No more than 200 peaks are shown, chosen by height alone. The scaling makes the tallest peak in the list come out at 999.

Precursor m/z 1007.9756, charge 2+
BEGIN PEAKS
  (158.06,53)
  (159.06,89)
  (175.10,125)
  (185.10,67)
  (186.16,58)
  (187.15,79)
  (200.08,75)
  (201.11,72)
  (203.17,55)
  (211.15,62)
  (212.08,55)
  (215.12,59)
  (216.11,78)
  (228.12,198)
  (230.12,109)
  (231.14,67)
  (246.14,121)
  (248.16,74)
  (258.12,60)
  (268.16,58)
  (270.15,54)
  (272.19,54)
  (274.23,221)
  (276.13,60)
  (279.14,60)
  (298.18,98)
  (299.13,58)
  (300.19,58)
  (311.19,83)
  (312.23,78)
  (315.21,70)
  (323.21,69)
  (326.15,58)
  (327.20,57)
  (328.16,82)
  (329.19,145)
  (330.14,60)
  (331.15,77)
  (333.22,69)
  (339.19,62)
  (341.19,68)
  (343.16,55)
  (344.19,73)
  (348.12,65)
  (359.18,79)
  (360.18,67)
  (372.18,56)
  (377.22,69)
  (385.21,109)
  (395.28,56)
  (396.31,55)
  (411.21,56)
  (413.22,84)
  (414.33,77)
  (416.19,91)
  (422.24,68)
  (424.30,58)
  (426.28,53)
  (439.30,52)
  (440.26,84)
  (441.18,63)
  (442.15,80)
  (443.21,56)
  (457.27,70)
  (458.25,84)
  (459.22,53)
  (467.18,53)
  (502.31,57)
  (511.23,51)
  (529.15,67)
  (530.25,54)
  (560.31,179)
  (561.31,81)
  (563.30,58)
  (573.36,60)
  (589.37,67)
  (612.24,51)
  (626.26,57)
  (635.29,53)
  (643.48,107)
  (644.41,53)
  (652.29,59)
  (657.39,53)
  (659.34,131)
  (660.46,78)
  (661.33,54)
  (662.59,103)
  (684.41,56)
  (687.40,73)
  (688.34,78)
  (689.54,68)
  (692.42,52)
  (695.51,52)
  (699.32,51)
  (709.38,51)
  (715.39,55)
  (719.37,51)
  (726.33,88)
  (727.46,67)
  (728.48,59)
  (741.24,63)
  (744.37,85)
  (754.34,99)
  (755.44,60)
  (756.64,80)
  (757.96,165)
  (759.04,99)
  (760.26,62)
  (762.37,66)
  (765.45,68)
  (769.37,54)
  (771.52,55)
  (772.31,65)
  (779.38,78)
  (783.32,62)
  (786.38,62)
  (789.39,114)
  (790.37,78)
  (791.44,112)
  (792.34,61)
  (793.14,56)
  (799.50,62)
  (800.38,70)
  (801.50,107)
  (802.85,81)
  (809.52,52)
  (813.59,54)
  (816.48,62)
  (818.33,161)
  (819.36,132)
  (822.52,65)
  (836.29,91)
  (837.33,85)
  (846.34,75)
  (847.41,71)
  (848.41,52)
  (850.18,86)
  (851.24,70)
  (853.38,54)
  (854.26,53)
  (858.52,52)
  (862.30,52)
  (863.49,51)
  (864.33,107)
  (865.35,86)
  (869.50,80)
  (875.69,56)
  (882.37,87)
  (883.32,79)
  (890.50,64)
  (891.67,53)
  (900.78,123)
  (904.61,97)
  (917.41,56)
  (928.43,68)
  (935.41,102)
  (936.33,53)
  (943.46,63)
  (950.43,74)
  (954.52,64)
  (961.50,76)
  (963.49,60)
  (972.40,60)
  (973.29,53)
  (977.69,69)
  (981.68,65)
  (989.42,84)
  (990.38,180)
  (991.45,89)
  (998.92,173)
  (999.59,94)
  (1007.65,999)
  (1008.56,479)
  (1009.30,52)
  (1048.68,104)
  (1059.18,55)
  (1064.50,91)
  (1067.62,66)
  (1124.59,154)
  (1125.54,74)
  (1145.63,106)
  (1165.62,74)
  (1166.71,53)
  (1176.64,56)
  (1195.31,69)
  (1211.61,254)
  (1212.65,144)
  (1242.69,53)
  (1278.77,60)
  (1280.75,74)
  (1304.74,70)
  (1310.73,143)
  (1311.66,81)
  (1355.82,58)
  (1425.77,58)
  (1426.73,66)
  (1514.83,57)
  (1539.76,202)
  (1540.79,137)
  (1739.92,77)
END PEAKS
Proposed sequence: QFTVNDVSGYDESALDVR - almost certain, 99%
Modifications: none | Molecular formula: C86H131N23O33 | Error: +4.3 ppm | Explained intensity: 17% | Bonds covered: 14 of 17 | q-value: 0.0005 | Taxon: Trypanosoma brucei | Neutral mass: 2013.937 Da
Interpreted peaks: y1 (175.10), a2 (248.16), b2-H2O (258.12), y2 (274.23), b2 (276.13), b3-H2O (359.18), b3 (377.22), b4-H2O (458.25), y4 (502.31), y6 (660.46), b6-H2O (687.40), b6-NH3 (688.34), b7-H2O (786.38), y7 (789.39), y8 (904.61), parent-H2O++ (998.92), y9 (1067.62), y10 (1124.59), y10 13C (1125.54), y11 (1211.61), y11 13C (1212.65), y12 (1310.73), y12 13C (1311.66), y13 (1425.77), y14 (1539.76), y14 13C (1540.79), y16 (1739.92)

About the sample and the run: Derived from Trypanosoma brucei. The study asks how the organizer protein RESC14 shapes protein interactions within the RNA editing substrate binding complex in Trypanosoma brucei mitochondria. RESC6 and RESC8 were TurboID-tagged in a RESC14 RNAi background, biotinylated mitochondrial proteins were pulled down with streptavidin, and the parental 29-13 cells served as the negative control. The sample: strain: procyclic form 29-13; material: mitochondrial extract; extract: streptavidin pulldown of biotinylated proteins; genotype: RESC6-TurboID, RESC14 RNAi. Cleaved with trypsin. Instrument: Orbitrap Fusion Lumos; fragmentation: HCD. MS2 resolution: low (0.5 m/z tolerance).